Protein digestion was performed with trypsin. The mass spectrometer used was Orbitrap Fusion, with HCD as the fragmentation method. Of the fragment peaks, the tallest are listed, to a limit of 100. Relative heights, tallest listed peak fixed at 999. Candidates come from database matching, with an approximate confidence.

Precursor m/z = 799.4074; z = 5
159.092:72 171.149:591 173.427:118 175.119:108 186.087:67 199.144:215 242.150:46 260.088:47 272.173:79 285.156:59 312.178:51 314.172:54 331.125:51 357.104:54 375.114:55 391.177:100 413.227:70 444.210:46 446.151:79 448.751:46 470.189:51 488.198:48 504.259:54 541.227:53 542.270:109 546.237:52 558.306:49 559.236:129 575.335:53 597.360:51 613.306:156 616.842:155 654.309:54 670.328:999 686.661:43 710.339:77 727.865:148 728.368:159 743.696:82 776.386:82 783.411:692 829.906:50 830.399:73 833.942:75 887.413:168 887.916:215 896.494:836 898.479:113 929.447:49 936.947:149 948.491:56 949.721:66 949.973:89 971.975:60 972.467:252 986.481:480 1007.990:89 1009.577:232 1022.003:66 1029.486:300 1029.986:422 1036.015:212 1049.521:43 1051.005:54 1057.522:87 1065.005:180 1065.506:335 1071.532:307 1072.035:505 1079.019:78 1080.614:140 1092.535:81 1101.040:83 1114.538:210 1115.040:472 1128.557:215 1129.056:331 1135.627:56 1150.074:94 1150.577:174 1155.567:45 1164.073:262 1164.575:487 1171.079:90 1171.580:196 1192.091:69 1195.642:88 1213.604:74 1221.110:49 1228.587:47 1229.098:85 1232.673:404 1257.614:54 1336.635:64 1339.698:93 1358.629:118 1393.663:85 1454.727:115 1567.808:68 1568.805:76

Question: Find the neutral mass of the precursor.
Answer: Neutral mass = 5 × (m/z − 1.00728) = 3992.001 Da.

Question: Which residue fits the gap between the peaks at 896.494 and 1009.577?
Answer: Delta = 113.083; match: leucine or isoleucine (L/I) (residue mass 113.084).

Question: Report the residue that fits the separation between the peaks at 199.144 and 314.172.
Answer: The residue matching the gap of 115.028 is aspartate (D), residue mass 115.027.

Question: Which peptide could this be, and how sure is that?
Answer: VVDSMTNNLRPTRAEATDVANAVLDGSDAILLGAETHR, probability 99%

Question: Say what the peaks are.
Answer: 175.119 [y1]; 312.178 [y2]; 413.227 [y3]; 542.270 [y4]; 613.306 [y5]; 670.328 [y6]; 783.411 [y7]; 896.494 [y8]; 448.751 [y8^2+]; 1009.577 [y9]; 1080.614 [y10]; 1195.642 [y11]; 1339.698 [y13]; 1454.727 [y14]; 727.865 [y14^2+]; 1567.808 [y15]; 833.942 [y16^2+]; 199.144 [b2]; 314.172 [b3]; 986.481 [b18^2+]; 1036.015 [b19^2+]; 1071.532 [b20^2+]; 1128.557 [b21^2+]; 1164.073 [b22^2+]; 776.386 [b22^3+]; 1213.604 [b23^2+]; 1155.567 [b22-NH3^2+]; 171.149 [a2]; 186.087 [int. AN]; 242.150 [int. LGA]; 260.088 [int. DGS]; 285.156 [int. VAN]; 331.125 [int. GSDA]; 375.114 [int. DGSD]; 728.368 [y14^2+ isotope]; 1072.035 [b20^2+ isotope]; 1129.056 [b21^2+ isotope]; 1164.575 [b22^2+ isotope]; 1568.805 [y15 isotope]

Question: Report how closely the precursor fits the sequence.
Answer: The error is -0.4 ppm relative to the theoretical m/z of 799.4077.

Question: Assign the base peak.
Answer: What appears at m/z 670.328 is y6, namely the last 6 residues (GAETHR), charge 1+.

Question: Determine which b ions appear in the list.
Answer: b2, b3, b18, b19, b20, b21, b22 and b23.